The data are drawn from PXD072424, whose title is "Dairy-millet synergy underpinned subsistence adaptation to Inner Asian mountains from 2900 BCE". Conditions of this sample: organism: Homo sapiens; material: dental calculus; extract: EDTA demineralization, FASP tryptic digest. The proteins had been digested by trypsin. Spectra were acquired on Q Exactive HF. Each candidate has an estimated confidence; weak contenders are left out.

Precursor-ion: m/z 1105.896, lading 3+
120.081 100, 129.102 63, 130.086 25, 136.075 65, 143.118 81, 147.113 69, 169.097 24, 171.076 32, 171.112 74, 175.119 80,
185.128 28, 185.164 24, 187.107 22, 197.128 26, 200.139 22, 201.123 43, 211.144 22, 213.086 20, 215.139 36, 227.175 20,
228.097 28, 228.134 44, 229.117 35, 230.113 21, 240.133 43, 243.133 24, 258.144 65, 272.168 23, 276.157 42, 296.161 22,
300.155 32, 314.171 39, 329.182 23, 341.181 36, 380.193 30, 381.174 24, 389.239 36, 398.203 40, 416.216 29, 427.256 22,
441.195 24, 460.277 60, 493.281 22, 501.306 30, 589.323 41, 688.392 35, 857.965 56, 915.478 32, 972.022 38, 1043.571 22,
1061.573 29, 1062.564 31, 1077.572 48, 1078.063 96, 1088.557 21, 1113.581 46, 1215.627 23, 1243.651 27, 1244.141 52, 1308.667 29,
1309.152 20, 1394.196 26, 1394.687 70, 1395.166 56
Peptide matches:
1. GLSTGLGDEGGFAPNLDSN[Deamidated]REALELIVEAIEK [leaning, 75%]
Precursor neutral mass: 3314.666 Da
Fragment annotation: imm. F (120.081); a2+ (143.118); b2+ (171.112); y26++ M+1 (1394.687); y1+ (147.113); b3+ (258.144); y1-H2O+ (129.102); y4+ (460.277); y15++ (857.965); y19++ (1077.572); int(NL) (228.134); int(LS) (201.123); b3-H2O+ (240.133); y2+ (276.157); y5+ (589.323); b5-H2O+ (398.203); int(EAL) (314.171); y17++ (972.022); b4-H2O+ (341.181); int(LE-CO) (215.139); y3+ (389.239); y6+ (688.392); int(LD) (229.117); y16++ (915.478); int(VEA) (300.155); b5+ (416.216); int(AL) (185.128); y23++ (1243.651); y26++ (1394.196); y1-NH3+ (130.086); int(LE) (243.133); int(AP) (169.097); int(TGLG) (329.182); int(ALEL) (427.256); int(EAL-H2O) (296.161); int(NL-CO) (200.139); int(LI) (227.175)